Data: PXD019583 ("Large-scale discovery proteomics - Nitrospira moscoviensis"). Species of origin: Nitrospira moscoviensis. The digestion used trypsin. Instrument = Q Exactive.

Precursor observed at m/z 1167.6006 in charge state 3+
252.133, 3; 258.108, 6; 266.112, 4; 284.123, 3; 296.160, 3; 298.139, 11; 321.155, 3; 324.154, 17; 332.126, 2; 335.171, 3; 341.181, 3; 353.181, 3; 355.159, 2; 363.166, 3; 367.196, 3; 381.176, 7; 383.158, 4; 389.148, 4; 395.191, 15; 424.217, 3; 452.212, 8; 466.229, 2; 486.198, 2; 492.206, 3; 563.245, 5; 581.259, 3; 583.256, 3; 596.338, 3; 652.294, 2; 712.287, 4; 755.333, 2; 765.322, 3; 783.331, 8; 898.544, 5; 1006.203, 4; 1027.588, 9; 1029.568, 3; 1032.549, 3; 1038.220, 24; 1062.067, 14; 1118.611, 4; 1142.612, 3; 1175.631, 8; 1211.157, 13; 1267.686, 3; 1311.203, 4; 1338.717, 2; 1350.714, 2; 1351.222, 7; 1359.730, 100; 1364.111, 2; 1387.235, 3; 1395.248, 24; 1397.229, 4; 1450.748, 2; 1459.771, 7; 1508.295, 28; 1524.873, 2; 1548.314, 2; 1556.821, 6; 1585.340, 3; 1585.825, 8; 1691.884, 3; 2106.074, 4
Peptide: MAEGPPEAPSLANLPWWELLRDEQLQQLIR 0.99
Mods: none
Formula: C158H246N42O46S
Calculated mass: 3499.7922 Da
Mass error: -3.5 ppm
Bonds covered: 16 of 29
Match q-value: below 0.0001
Source protein: RND efflux system, outer membrane factor lipoprotein (ttgC, A0A0K2G6B8)
Residues: 42-71
Order taken from the database: M1-E3, P15-E18, L19-R21, Q24-R30
Peak assignments: 898.544: y(7); 1027.588: y(8); 1142.612: y(9); 1524.873: y(12); 1062.067: y(16) 2+; 1118.611: y(17) 2+; 1175.631: y(18) 2+; 1211.157: y(19) 2+; 1267.686: y(20) 2+; 1311.203: y(21) 2+; 1359.730: y(22) 2+; 1395.248: y(23) 2+; 1459.771: y(24) 2+; 1508.295: y(25) 2+; 1556.821: y(26) 2+; 1585.340: y(27) 2+; 332.126: b(3); 389.148: b(4); 486.198: b(5); 583.256: b(6); 712.287: b(7); 783.331: b(8); 2106.074: y(16)-NH3; 1350.714: y(22)-H2O 2+; 1351.222: y(22)-NH3 2+; 1450.748: y(24)-H2O 2+; 1548.314: y(26)-NH3 2+; 765.322: b(8)-H2O; 755.333: a(8); 252.133: internal-GPP; 258.108: internal-EQ; 266.112: internal-EGP-H2O; 284.123: internal-EGP; 298.139: internal-PEA; 324.154: internal-PPE; 355.159: internal-AEGP; 381.176: internal-EGPP; 395.191: internal-PPEA; 596.338: internal-PSLANL